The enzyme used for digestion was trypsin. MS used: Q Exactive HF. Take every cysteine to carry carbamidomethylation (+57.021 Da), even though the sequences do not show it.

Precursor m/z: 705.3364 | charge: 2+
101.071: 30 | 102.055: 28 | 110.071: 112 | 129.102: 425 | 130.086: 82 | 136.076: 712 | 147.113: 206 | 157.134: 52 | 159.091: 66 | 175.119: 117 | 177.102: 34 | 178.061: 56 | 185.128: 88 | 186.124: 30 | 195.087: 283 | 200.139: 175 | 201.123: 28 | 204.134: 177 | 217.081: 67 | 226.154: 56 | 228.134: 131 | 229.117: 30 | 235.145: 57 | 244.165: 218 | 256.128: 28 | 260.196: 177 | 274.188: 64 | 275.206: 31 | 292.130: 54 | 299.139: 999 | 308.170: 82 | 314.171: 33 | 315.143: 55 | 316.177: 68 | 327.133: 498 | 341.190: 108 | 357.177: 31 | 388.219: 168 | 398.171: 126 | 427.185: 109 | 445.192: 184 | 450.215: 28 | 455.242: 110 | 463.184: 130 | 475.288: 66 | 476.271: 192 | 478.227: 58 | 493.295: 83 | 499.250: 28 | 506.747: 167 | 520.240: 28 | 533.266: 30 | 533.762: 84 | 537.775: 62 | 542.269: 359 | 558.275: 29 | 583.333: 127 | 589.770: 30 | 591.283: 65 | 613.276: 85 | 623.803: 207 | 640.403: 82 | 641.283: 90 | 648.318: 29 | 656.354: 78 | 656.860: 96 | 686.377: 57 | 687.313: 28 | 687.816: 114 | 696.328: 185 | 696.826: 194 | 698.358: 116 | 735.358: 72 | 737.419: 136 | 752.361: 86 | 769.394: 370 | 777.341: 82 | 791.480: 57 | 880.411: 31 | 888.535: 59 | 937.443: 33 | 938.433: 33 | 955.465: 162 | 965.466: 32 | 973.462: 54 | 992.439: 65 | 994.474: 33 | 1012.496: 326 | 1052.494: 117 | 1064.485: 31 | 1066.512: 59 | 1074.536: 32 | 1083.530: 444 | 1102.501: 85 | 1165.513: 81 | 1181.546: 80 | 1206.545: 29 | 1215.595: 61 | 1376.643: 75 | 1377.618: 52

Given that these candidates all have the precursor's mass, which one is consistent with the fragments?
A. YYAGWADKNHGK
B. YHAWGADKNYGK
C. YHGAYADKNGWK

A
Count the b and y ions that match: 16 for A, 4 for B and 2 for C.

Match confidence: very high, 99%
Peaks accounted for:
* 110.071 = immonium H
* 129.102 = y1-18
* 130.086 = y1-17
* 136.076 = immonium Y
* 147.113 = y1
* 159.091 = immonium W
* 186.124 = y2-18
* 195.087 = int HG
* 204.134 = y2
* 292.130 = int YAG
* 299.139 = a2
* 315.143 = int AGW
* 327.133 = b2
* 341.190 = y3
* 398.171 = b3
* 455.242 = y4
* 506.747 = y9(2+)
* 533.266 = y10-18(2+)
* 533.762 = y10-17(2+)
* 542.269 = y10(2+)
* 583.333 = y5
* 623.803 = y11(2+)
* 696.328 = precursor-18(2+)
* 696.826 = precursor-17(2+)
* 698.358 = y6
* 752.361 = y7-17
* 769.394 = y7
* 955.465 = y8
* 994.474 = y9-18
* 1012.496 = y9
* 1066.512 = y10-17
* 1083.530 = y10
* 1206.545 = b10